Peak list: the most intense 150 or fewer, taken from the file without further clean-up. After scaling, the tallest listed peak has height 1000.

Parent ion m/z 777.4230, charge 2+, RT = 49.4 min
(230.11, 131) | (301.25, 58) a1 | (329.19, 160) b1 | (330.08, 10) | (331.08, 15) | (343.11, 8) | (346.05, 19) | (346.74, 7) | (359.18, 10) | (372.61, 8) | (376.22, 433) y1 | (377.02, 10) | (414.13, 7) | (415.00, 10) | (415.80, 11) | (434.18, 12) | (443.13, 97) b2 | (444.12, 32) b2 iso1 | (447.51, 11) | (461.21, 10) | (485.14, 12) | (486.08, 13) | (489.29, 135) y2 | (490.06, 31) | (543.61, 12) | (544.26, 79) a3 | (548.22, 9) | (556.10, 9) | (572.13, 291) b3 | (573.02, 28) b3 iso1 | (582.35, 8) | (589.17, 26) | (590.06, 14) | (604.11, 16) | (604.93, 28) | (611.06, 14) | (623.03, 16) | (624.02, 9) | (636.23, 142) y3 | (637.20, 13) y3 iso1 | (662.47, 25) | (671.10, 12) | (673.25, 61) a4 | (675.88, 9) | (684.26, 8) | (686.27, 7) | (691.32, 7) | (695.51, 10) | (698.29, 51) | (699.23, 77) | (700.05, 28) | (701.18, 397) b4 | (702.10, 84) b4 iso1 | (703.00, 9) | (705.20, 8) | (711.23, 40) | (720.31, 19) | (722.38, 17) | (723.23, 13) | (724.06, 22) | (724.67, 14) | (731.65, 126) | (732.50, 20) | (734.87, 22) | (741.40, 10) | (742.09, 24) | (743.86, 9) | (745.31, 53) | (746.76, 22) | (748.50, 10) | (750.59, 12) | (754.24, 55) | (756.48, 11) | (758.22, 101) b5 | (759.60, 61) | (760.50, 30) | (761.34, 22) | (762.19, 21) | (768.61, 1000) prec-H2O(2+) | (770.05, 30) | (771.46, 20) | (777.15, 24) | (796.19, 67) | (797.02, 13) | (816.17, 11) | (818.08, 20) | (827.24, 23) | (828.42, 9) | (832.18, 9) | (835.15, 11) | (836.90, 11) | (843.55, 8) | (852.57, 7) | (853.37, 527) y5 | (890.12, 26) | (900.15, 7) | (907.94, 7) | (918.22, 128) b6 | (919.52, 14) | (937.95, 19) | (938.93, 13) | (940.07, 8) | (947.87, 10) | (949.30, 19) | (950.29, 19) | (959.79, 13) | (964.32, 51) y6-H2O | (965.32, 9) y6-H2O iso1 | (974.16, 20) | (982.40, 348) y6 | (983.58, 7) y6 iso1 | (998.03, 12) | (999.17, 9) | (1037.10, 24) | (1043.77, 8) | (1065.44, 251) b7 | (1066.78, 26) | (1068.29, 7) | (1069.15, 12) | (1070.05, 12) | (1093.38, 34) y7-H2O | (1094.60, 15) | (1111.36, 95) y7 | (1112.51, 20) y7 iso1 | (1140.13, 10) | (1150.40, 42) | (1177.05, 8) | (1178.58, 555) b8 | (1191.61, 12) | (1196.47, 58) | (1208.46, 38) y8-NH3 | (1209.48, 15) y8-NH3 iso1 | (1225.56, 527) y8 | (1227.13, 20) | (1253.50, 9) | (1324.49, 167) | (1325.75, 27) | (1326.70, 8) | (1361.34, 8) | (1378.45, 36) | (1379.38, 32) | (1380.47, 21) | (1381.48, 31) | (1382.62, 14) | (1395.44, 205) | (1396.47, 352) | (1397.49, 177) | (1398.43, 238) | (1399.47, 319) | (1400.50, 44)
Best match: [+229.1629]-VNEEGC[+57.0215]FIK[+229.1629], 99%
Modifications: a TMT 6/10/11-plex tag on the N-terminus, carbamidomethylation on C6 and a TMT 6/10/11-plex tag on K9 | Formula: C63[13C]8H114N14[15N]2O20S | Calculated monoisotopic mass: 1552.8325 Da | Error: -0.7 ppm | Share of listed intensity explained: 60% | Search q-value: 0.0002 | From protein: Tetraspanin-6 (Tspan6, O70401) | Organism: Mus musculus | Precursor neutral mass: 1552.831 Da

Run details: Organism: Mus musculus. The sample was digested using trypsin. Fragment ions were generated by CID. Fragment masses are of low resolution, good to about 0.5 m/z.